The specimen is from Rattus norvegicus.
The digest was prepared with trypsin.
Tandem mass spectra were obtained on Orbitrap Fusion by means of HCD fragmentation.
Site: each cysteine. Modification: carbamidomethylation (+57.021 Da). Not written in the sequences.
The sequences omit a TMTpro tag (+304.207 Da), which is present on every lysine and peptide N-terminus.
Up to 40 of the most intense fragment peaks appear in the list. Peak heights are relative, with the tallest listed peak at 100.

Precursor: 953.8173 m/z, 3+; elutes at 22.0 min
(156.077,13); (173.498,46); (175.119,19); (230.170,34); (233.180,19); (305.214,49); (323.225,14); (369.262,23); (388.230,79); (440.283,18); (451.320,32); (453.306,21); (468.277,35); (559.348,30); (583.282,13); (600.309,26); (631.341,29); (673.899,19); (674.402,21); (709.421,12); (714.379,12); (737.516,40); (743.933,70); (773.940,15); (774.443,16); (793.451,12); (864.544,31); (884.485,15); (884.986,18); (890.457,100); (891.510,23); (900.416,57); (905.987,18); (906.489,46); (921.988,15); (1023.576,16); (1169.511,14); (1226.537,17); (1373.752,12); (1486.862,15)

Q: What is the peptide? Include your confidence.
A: KPAPDTQAESGPGDGGGEPDGGVR
Assignment confidence: 99%

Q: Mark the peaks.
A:
  175.12 y1+
  388.23 y4+
  600.31 y6+
  900.42 y10+
  1169.51 y13+
  1226.54 y14+
  737.52 b1+
  369.26 b1++
  453.31 b3++
  559.35 b5++
  673.90 b7++
  709.42 b8++
  773.94 b9++
  583.28 y6-NH3+
  305.21 tag ion
  674.40 b7++ M+1
  774.44 b9++ M+1

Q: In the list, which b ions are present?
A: b1, b3, b5, b7, b8 and b9.